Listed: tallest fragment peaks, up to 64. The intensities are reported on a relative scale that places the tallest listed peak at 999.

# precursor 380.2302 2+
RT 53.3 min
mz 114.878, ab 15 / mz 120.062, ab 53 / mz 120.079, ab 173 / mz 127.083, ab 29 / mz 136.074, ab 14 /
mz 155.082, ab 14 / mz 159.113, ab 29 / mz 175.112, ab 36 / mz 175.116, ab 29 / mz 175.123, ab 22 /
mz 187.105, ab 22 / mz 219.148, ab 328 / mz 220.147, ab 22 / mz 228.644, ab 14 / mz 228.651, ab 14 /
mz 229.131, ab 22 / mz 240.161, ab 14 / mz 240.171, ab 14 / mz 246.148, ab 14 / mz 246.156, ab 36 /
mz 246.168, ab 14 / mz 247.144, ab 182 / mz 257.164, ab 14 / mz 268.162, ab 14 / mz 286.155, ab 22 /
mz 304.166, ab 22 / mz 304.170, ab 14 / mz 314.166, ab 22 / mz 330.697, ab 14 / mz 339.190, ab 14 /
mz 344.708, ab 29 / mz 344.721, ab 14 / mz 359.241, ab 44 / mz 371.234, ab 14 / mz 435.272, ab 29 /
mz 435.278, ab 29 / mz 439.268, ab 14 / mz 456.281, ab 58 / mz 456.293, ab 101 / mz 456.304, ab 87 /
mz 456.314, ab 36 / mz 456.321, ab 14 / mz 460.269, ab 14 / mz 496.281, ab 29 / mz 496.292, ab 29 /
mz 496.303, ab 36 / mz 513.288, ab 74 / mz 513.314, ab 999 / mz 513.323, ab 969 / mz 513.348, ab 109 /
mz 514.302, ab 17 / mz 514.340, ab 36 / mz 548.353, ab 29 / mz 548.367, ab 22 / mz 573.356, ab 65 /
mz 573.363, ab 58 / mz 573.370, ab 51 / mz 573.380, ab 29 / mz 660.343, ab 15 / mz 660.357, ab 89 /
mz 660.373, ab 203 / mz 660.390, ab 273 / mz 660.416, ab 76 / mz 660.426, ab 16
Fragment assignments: 175.116 [y1 +R] | 246.156 [y2 +A] | 359.241 [y3 +I] | 456.293 [y4 +P] | 228.651 [y4++] | 513.314 [y5 +G] | 257.164 [y5++] | 660.390 [y6 +F] | 330.697 [y6++] | 247.144 [b2 +VF] | 304.166 [b3 +G] | 514.302 [b5 +PI] | 439.268 [y4-NH3] | 229.131 [b2-H2O] | 286.155 [b3-H2O] | 496.292 [b5-H2O] | 219.148 [a2] | 155.082 [GP internal] | 120.079 [immonium F]
Peptide matches:
  VFGPIAR - 0.99
Molecular formula: C36H58N10O8
Calculated mass: 758.4439 Da
Share of listed intensity explained: 47%
Bonds covered: 6 of 6
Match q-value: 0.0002
Source protein: Large ribosomal subunit protein uL14c (rpl14, P11094)
Protein positions: 98-104
Residues the ladder does not order: none

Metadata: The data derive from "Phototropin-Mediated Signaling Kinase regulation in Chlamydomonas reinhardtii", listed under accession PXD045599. The sample material stems from Chlamydomonas reinhardtii. The proteins underwent trypsin digestion. Instrument: TripleTOF 5600.